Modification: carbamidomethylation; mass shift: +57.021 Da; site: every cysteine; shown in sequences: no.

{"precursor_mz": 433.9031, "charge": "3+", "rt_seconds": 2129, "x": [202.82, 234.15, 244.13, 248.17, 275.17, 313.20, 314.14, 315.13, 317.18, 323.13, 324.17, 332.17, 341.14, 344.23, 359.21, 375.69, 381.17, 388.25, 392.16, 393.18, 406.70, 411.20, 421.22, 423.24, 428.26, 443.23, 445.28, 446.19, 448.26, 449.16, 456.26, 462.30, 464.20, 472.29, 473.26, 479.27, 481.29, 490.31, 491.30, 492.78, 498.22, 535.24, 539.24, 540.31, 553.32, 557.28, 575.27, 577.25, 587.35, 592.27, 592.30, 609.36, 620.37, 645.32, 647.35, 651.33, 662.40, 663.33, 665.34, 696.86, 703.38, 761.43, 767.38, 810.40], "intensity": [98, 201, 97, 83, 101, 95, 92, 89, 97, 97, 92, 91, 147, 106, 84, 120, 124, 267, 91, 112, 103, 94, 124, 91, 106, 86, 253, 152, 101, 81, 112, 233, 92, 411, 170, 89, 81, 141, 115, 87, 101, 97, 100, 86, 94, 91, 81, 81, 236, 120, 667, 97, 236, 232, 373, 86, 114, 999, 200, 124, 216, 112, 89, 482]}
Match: KFTLFADDKSK, high
Mods: none
Molecular formula: C60H94N14O18
Theoretical neutral mass: 1298.6871 Da
Share of listed intensity explained: 37%
Bond coverage: 4 of 10
Observed mass: 1298.687 Da
Residues whose order the peaks leave open: K1-L4, D7-K9, S10-K11
Peak identities: y2 234.15, a2 248.17, y6^2 332.17, y3-18 344.23, b3-18 359.21, int DDKS 446.19, b4-18 472.29, b4 490.31, y5-17 575.27, y5 592.30, y6-18 645.32, y6 663.33, y7 810.40

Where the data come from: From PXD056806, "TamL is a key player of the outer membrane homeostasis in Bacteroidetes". Sampled organism(s): Flavobacterium johnsoniae. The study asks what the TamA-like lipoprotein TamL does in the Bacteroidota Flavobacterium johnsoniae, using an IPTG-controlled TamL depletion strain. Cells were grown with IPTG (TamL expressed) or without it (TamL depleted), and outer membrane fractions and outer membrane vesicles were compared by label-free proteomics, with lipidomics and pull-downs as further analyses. Sample conditions: medium: CYE medium. Digestion of the proteins employed trypsin. Spectra were acquired on timsTOF Pro.